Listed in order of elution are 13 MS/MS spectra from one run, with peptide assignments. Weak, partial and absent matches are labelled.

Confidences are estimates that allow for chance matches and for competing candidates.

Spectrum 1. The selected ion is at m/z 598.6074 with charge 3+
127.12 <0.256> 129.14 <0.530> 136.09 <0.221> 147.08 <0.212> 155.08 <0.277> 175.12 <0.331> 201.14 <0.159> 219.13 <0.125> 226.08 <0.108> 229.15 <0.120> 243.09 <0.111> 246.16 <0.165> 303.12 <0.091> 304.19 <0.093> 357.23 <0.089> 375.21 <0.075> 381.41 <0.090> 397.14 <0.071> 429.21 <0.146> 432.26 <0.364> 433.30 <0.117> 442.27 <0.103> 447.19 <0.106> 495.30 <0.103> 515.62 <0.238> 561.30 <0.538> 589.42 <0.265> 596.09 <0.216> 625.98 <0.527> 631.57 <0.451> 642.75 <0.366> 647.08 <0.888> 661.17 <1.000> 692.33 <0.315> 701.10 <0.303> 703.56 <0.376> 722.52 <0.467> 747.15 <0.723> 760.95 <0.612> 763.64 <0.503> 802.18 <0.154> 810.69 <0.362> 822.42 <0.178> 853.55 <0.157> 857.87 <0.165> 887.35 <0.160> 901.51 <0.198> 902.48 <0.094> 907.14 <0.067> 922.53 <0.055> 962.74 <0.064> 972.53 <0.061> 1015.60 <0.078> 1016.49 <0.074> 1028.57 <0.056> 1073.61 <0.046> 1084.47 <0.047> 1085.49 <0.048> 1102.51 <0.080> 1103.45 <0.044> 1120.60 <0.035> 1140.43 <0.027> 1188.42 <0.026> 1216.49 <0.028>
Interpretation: SSVDARN[Deamidated]GLNSMEGEAR [90%]
Formula: C69H116N24O30S
Annotated peaks: 147.08 is a2, 175.12 is y1 or b2, 229.15 is y2-NH3, 246.16 is y2, 357.23 is y3-H2O, 375.21 is y3, 432.26 is y4, 433.30 is y4 iso1, 442.27 is b5-H2O or b9-H2O 2+, 447.19 is y8 2+, 561.30 is y5, 692.33 is y6, 703.56 is y13 2+, 760.95 is y14 2+, 810.69 is y15 2+ or b16 2+, 901.51 is b9, 902.48 is b9 iso1, 1015.60 is b10, 1084.47 is b11-H2O, 1085.49 is b11-NH3, 1102.51 is b11, 1103.45 is b11 iso1, 1216.49 is b12-NH3

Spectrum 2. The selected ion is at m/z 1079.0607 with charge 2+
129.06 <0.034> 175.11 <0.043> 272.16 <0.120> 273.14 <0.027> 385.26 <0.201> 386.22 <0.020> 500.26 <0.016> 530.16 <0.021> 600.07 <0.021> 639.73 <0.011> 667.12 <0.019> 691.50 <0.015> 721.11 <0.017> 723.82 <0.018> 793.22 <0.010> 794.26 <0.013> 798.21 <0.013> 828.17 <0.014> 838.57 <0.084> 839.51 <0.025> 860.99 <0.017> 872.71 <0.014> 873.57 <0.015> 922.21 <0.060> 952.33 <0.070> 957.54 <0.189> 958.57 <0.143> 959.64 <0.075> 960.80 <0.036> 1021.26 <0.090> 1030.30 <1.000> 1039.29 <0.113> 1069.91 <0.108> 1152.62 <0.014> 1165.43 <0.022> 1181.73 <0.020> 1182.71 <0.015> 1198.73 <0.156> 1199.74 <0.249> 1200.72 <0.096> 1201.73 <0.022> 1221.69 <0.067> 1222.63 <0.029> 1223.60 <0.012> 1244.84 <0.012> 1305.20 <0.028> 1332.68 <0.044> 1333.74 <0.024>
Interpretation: SVKPQLAQGRSS[Phospho]PQLDPLR [85%]
Formula: C89H154N29O31P
Annotated peaks: 175.11 is y1, 385.26 is y3, 386.22 is y3 iso1, 500.26 is y4, 838.57 is y7, 839.51 is y7 iso1, 922.21 is y16 2+, 1030.30 is precursor-H3PO4 2+, 1069.91 is precursor-H2O 2+, 1152.62 is b11, 1221.69 is b12-H3PO4, 1222.63 is b12-H3PO4 iso1

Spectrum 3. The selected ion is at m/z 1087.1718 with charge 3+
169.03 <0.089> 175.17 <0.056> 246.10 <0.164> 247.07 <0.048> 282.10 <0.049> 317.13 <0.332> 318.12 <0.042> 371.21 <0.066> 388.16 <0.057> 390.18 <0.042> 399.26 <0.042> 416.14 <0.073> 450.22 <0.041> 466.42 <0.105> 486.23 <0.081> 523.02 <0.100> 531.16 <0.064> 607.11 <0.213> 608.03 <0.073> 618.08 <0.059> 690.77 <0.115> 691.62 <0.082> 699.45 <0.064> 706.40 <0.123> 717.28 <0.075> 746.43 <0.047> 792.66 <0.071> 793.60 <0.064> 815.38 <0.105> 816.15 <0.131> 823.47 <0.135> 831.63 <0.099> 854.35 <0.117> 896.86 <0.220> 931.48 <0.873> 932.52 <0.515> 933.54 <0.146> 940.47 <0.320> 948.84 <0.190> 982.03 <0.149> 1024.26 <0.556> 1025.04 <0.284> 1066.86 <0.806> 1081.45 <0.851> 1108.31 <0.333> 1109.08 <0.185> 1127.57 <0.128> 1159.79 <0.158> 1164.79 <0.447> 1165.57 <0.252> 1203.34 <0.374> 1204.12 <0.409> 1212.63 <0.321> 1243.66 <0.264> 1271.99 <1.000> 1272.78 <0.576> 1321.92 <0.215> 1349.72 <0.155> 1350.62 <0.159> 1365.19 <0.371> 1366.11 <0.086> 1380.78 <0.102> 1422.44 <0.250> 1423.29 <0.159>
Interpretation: no reliable match

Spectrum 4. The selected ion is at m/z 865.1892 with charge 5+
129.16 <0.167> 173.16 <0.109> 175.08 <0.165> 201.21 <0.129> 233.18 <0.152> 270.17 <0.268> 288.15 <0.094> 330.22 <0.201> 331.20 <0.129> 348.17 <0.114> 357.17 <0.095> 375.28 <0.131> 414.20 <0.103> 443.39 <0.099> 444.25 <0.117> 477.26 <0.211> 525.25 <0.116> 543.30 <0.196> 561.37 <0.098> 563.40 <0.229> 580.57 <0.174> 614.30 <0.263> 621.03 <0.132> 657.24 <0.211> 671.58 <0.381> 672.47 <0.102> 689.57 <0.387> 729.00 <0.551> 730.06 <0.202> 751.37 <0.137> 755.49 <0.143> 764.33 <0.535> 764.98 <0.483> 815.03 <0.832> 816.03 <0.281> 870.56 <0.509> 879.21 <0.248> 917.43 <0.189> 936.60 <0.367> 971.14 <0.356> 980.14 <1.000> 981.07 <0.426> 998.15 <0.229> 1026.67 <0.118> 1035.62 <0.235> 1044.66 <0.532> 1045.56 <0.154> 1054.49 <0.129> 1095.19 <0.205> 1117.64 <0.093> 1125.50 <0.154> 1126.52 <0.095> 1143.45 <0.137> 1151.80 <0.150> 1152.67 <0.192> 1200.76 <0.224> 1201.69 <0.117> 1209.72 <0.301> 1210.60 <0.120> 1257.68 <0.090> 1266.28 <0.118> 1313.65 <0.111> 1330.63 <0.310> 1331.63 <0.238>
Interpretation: SSISSVLKDPDSN[Deamidated]PYSLLDNTESDQTADTDASESHHSTNR [30%] or SSISSVLKDPDSNPYSLLDNTESDQ[Deamidated]TADTDASESHHSTNR [25%] or SSISSVLKDPDSNPYSLLDNTESDQTADTDASESHHSTNR as its M+1 isotope [20%] or SSISSVLKDPDSNPYSLLDN[Deamidated]TESDQTADTDASESHHSTNR [15%]
Annotated peaks for the first candidate: 175.08 is y1 or b2, 270.17 is b3-H2O, 288.15 is b3, 357.17 is b4-H2O, 375.28 is b4, 444.25 is b5-H2O, 477.26 is y4, 543.30 is b6-H2O, 561.37 is b6, 563.40 is y10 2+, 614.30 is y5, 621.03 is y11 2+, 671.58 is y12 2+, 729.00 is y13 2+, 751.37 is y6, 764.33 is y14 2+, 815.03 is y15 2+, 917.43 is b9, 936.60 is y17 2+, 980.14 is y18 2+, 998.15 is y27 3+, 1044.66 is y19 2+, 1054.49 is y9, 1095.19 is y20 2+, 1125.50 is y10, 1126.52 is y10 iso1, 1209.72 is y22 2+, 1266.28 is y23 2+, 1313.65 is b13-H2O or y24-H2O 2+

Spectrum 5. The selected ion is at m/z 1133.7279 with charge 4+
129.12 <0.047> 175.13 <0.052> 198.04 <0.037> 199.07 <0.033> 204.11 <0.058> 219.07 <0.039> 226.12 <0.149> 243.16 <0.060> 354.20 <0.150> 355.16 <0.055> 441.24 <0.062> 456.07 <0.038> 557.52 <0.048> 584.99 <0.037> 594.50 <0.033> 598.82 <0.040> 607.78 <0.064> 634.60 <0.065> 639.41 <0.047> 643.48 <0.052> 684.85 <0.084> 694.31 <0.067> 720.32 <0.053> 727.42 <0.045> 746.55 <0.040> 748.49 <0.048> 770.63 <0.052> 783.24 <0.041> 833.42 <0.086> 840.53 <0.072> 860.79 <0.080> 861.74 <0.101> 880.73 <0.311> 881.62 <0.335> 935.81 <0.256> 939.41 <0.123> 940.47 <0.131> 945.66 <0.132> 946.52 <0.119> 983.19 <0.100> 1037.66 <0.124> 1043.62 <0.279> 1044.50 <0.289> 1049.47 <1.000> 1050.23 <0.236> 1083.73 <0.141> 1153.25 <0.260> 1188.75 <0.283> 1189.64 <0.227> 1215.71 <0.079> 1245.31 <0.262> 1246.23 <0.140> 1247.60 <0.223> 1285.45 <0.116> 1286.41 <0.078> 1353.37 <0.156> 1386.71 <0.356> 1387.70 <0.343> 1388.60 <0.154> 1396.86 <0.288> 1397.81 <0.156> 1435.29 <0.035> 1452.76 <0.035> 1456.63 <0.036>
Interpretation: SMANEANHEETATPQQSSELASMEMNESSRWTEEEMETAK as its M+1 isotope [25%] or SMANEANHEETATPQQSSELASMEMN[Deamidated]ESSRWTEEEMETAK [15%] or SMANEAN[Deamidated]HEETATPQQSSELASMEMNESSRWTEEEMETAK [15%] or SMAN[Deamidated]EANHEETATPQQSSELASMEMNESSRWTEEEMETAK [15%]
Annotated peaks for the first candidate: 129.12 is y1-H2O, 219.07 is b2, 607.78 is b11 2+, 643.48 is b12 2+, 1049.47 is y27 3+ or y9-H2O, 1153.25 is y19 2+, 1188.75 is y20 2+, 1245.31 is y21 2+, 1285.45 is b12, 1286.41 is b12 iso1, 1353.37 is y23 2+ or b25 2+, 1386.71 is b13, 1387.70 is b13 iso1, 1396.86 is y24 2+

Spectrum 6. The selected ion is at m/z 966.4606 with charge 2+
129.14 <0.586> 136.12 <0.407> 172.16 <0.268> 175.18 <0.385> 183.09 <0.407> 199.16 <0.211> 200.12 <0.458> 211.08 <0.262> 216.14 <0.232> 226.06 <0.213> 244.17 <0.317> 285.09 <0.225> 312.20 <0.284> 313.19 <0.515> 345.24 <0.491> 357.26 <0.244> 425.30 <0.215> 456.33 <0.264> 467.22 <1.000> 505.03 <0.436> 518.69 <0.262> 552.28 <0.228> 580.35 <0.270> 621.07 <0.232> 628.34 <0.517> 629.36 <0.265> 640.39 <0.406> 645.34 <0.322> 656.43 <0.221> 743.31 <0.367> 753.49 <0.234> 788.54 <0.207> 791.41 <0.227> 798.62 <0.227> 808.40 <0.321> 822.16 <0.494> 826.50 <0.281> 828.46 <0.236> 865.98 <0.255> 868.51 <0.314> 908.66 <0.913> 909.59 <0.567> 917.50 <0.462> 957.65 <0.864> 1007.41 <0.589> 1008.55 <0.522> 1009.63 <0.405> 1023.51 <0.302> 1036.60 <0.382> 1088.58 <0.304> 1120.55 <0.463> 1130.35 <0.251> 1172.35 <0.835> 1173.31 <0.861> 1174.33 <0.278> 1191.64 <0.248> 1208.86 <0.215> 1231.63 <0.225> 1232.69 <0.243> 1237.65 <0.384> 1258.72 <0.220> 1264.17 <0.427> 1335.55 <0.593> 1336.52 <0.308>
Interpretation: QALNGLSQLTYSSGS[Phospho]PTK [95%]
Formula: C79H131N22O32P
Annotated peaks: 129.14 is y1-H2O, 136.12 is imm(Y), 172.16 is a2, 183.09 is b2-NH3, 200.12 is b2, 285.09 is a3, 313.19 is b3, 345.24 is y3, 456.33 is a5, 467.22 is b5-NH3, 580.35 is b6-NH3, 645.34 is y7-H3PO4, 656.43 is a7, 743.31 is y7, 753.49 is y14 2+, 808.40 is y8-H3PO4, 917.50 is precursor-H3PO4 2+, 957.65 is precursor-H2O 2+, 1007.41 is y9, 1120.55 is y10, 1231.63 is y11-NH3, 1237.65 is y12-H3PO4, 1258.72 is b12-H2O, 1335.55 is y12, 1336.52 is y12 iso1

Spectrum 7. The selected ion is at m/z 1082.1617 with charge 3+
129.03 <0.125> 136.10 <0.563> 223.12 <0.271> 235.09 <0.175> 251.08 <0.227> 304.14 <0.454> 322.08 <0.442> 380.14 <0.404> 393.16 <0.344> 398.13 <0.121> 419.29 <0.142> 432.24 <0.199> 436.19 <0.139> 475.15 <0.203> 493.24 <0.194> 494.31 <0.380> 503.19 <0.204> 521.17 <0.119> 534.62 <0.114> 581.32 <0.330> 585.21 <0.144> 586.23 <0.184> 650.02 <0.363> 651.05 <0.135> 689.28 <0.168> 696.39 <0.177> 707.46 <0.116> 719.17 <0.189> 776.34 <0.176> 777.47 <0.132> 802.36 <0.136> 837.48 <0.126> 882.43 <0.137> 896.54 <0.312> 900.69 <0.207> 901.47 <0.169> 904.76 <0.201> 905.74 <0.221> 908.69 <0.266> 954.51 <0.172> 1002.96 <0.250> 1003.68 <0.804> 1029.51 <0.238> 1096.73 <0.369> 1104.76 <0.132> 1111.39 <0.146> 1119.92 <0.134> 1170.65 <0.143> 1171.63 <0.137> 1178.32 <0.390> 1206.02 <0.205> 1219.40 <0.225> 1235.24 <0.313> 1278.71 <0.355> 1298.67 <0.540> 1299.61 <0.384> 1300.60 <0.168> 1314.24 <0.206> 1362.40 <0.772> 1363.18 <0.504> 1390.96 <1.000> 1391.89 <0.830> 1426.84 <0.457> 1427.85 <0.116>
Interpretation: ASYAAGPASNYADPYRQLQ[Deamidated]YCASVDSPYSK [40%] or ASYAAGPASNYADPYRQ[Deamidated]LQYCASVDSPYSK [35%]
These differ only in where the modification sits.
Annotated peaks for the first candidate: 129.03 is y1-H2O, 136.10 is imm(Y), 304.14 is b3-H2O, 322.08 is b3, 393.16 is b4, 398.13 is y7 2+, 436.19 is a5, 493.24 is a6, 494.31 is y4, 503.19 is b6-H2O, 521.17 is b6, 581.32 is y5, 689.28 is b8, 696.39 is y6, 776.34 is b9, 882.43 is y8, 1003.68 is y17 2+, 1029.51 is y28 3+, 1096.73 is y19 2+, 1178.32 is y20 2+, 1219.40 is y11, 1235.24 is y21 2+, 1278.71 is y22 2+, 1314.24 is y23 2+, 1362.40 is y24 2+, 1390.96 is y25 2+, 1426.84 is y26 2+

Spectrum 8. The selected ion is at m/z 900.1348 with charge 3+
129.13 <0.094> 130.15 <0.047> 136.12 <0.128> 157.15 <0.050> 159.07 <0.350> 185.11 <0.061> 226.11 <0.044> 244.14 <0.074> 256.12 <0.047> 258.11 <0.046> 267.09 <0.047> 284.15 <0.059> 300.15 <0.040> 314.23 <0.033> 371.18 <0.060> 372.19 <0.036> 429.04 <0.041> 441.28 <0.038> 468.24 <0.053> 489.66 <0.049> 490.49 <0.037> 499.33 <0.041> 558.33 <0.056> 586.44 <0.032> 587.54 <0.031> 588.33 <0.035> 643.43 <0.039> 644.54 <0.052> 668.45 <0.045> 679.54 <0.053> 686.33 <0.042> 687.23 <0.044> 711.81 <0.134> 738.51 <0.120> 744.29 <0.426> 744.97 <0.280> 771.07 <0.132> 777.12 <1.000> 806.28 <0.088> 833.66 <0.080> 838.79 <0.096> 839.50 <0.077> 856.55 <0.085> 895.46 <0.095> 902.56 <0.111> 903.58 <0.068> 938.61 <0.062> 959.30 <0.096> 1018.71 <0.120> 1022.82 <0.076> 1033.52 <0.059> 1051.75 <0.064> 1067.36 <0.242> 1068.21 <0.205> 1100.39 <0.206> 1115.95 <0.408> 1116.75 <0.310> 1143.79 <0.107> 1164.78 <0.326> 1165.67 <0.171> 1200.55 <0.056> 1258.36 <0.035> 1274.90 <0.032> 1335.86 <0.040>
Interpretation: IAWPPPAELGGSGS[Phospho]ALEEGIKVSKPK [50%] or IAWPPPAELGGS[Phospho]GSALEEGIKVSKPK [30%]
These differ only in where the modification sits.
Annotated peaks for the first candidate: 129.13 is y1-H2O, 157.15 is a2, 159.07 is imm(W), 185.11 is b2, 226.11 is y2-H2O, 244.14 is y2, 371.18 is b3, 441.28 is y4-H2O, 468.24 is b4, 558.33 is y5, 668.45 is y6-H2O, 686.33 is y6, 738.51 is y22-H2O 3+, 771.07 is y23-H2O 3+ or y23-NH3 3+, 777.12 is y23 3+, 806.28 is y24-H3PO4 3+, 839.50 is y8-NH3, 856.55 is y8, 1018.71 is y21-H3PO4 2+, 1067.36 is y22-H3PO4 2+ or y21 2+, 1115.95 is y22 2+, 1164.78 is y23 2+

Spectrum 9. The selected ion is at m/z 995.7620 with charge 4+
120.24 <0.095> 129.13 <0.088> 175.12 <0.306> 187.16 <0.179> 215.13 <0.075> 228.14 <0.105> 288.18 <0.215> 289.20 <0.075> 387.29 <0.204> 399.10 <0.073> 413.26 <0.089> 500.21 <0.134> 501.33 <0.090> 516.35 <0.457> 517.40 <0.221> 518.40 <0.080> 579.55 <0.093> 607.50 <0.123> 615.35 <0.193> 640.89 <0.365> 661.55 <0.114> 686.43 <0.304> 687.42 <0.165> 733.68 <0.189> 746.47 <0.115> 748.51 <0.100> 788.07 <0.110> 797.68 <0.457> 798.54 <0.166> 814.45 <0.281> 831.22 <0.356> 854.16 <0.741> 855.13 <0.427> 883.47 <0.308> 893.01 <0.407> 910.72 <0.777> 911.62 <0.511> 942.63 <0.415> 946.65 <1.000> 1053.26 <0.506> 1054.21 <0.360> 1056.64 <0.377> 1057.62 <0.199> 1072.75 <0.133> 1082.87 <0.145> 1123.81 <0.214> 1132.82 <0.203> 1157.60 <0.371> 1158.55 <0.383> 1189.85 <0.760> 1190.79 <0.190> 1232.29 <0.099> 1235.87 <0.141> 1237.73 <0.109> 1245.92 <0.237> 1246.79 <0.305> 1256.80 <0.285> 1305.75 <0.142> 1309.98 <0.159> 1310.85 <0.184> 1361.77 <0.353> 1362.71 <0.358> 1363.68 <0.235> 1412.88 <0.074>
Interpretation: SSAVEHDGRIQ[Deamidated]IGDQIIAVDGTNLQGFTNQQAVEVLR [50%] or SSAVEHDGRIQIGDQ[Deamidated]IIAVDGTNLQGFTNQQAVEVLR [25%] or SSAVEHDGRIQIGDQIIAVDGTNLQGFTNQQAVEVLR as its M+1 isotope [5%]
Annotated peaks for the first candidate: 120.24 is imm(F), 175.12 is y1 or b2, 228.14 is b3-H2O, 288.18 is y2, 387.29 is y3, 516.35 is y4, 579.55 is y10 2+, 615.35 is y5, 686.43 is y6, 687.42 is y6 iso1, 814.45 is y7, 831.22 is b24 3+, 893.01 is b26 3+, 942.63 is y8, 946.65 is b18 2+, 1056.64 is y9, 1057.62 is y9 iso1, 1123.81 is b22-H2O 2+, 1132.82 is b22 2+, 1157.60 is y10, 1189.85 is b23 2+, 1245.92 is y34 3+ or b24 2+, 1309.98 is b25 2+, 1361.77 is y12, 1362.71 is y12 iso1

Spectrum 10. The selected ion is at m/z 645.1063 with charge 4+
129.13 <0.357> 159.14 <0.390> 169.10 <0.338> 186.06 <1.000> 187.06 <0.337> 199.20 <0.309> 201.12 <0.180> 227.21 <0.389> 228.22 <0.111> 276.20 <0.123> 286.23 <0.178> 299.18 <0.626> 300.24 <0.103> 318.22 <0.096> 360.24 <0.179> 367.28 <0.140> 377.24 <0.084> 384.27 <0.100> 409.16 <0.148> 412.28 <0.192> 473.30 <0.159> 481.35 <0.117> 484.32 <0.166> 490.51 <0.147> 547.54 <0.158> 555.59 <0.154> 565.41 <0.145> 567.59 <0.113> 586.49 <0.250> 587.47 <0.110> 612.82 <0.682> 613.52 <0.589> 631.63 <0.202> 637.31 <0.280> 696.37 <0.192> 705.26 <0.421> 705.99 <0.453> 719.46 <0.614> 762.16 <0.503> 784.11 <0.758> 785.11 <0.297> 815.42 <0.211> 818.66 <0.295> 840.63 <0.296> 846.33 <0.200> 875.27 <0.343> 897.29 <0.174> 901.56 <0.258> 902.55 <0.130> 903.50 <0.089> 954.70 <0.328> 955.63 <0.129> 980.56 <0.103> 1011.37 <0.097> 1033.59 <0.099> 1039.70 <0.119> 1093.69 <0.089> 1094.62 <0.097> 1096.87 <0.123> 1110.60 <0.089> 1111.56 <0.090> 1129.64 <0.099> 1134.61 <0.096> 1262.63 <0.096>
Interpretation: SVVVN[Deamidated]GIDLLENVPPRTENELLR [65%] or SVVVNGIDLLENVPPRTENELLR as its M+1 isotope [20%]
Deamidation and a 13C precursor both add about 1 Da.
Annotated peaks for the first candidate: 159.14 is a2, 169.10 is b2-H2O, 201.12 is y3 2+, 286.23 is b3, 367.28 is b4-H2O, 384.27 is y3-NH3, 612.82 is y10 2+, 719.46 is y12 2+, 784.11 is y13 2+, 840.63 is y14 2+, 897.29 is y15 2+, 954.70 is y16 2+, 1011.37 is y17 2+ or b10, 1039.70 is y18 2+, 1110.60 is y9-NH3

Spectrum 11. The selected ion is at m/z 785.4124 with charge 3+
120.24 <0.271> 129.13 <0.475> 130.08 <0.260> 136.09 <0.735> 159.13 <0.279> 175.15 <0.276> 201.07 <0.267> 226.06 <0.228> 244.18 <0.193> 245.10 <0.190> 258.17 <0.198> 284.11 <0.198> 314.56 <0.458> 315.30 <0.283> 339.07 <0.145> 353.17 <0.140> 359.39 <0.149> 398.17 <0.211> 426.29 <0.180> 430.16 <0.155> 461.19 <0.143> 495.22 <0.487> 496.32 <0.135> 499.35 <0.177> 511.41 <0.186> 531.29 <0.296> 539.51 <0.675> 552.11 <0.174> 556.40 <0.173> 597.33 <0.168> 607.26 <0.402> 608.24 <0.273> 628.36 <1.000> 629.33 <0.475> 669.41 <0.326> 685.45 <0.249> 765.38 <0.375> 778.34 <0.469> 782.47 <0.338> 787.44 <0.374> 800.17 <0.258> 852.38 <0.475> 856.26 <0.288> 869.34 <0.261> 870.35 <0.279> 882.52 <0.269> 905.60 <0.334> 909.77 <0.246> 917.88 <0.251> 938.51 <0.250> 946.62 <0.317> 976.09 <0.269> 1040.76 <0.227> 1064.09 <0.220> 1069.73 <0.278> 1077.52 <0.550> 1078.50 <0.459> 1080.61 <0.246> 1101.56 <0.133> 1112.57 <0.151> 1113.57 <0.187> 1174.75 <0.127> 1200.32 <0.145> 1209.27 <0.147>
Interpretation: AVSGQLLLPPWNPQSSAPFESK as its M+1 isotope [90%]
Formula: C108H165N27O32
Annotated peaks: 129.13 is y1-H2O, 159.13 is imm(W), 258.17 is b3, 315.30 is b4, 539.51 is y10 2+, 556.40 is b6, 607.26 is y5, 669.41 is b7, 765.38 is y7, 782.47 is b8, 852.38 is y8, 1077.52 is y10, 1078.50 is y10 iso1

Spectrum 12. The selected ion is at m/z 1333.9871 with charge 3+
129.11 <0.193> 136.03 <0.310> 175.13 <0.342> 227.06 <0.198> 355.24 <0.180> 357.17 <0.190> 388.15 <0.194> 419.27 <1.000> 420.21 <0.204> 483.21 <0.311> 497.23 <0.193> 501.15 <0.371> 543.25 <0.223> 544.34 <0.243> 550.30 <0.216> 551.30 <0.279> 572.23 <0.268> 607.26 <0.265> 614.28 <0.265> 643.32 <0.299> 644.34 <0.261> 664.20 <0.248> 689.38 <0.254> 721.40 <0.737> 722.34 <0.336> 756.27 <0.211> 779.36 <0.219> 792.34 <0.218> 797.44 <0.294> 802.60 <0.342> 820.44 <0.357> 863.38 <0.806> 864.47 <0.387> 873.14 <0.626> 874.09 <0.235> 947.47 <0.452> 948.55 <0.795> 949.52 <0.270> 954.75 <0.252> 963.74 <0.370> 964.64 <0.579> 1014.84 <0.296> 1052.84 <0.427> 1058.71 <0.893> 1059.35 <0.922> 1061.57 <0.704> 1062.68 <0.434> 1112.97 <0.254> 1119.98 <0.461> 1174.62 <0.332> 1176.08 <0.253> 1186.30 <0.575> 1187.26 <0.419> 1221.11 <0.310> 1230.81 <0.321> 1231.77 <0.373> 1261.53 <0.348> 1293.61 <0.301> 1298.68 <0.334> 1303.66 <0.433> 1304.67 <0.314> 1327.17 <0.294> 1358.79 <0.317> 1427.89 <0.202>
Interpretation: LAGGNDVGIFVSGVQAGSPADGQGIQEGDEILQVNGMPFR [90%]
Formula: C172H271N49O59S
Annotated peaks: 175.13 is y1, 419.27 is y3, 420.21 is y3 iso1, 550.30 is y4, 607.26 is y5, 721.40 is y6, 722.34 is y6 iso1, 779.36 is b9-H2O, 797.44 is b9, 820.44 is y7, 948.55 is y8, 949.52 is y8 iso1, 1061.57 is y9, 1062.68 is y9 iso1, 1174.62 is y10, 1186.30 is y22 2+, 1293.61 is y25 2+, 1303.66 is y11, 1304.67 is y11 iso1

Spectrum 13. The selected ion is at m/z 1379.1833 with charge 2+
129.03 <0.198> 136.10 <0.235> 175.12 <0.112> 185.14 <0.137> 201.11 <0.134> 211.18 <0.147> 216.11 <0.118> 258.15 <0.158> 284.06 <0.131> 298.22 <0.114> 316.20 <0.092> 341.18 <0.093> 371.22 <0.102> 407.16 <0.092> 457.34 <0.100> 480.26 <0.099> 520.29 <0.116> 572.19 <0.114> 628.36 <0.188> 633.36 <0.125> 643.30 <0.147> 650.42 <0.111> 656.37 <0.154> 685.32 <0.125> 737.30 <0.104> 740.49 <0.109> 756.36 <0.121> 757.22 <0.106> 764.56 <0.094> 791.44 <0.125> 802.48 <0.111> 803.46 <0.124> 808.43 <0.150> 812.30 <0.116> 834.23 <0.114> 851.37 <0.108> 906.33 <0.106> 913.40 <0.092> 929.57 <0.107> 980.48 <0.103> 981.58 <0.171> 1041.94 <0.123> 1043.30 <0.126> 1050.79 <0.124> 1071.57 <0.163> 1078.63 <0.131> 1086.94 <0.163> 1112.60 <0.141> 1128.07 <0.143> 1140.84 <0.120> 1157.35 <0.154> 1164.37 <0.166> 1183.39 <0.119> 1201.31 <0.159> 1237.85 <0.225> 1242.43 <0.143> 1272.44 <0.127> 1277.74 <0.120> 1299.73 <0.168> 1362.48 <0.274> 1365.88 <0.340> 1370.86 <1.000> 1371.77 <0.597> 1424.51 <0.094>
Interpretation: LPAFTLSHLESHRAGPRSS[Phospho]IMDVR [35%] or LPAFTLSHLESHRAGPRS[Phospho]SIMDVR [20%] or LPAFTLSHLES[Phospho]HRAGPRSSIMDVR [15%] or LPAFTLS[Phospho]HLESHRAGPRSSIMDVR [5%]
These differ only in where the modification sits.
Annotated peaks for the first candidate: 175.12 is y1, 211.18 is b2, 371.22 is y3-H2O, 520.29 is y4, 633.36 is y5, 643.30 is b6, 980.48 is b9, 1043.30 is y8, 1424.51 is y12

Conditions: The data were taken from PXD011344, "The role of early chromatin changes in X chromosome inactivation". Sample: Mus musculus. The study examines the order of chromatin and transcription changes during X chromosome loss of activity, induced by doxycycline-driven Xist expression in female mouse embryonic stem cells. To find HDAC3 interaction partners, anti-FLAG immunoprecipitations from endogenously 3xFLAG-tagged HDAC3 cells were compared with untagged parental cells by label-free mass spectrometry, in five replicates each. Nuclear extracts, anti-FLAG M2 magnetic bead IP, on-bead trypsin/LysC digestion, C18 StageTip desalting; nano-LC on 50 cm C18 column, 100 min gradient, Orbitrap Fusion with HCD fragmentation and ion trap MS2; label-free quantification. The sample: strain: TX1072 female embryonic stem cell line or derived clone; material: embryonic stem cell nuclear extract; extract: anti-FLAG immunoprecipitation, on-bead digest. Enzyme used for proteolysis: trypsin. The mass spectrometer used was Orbitrap Fusion, with HCD as the fragmentation method. Low-resolution MS/MS; allow 0.5 m/z on fragment masses.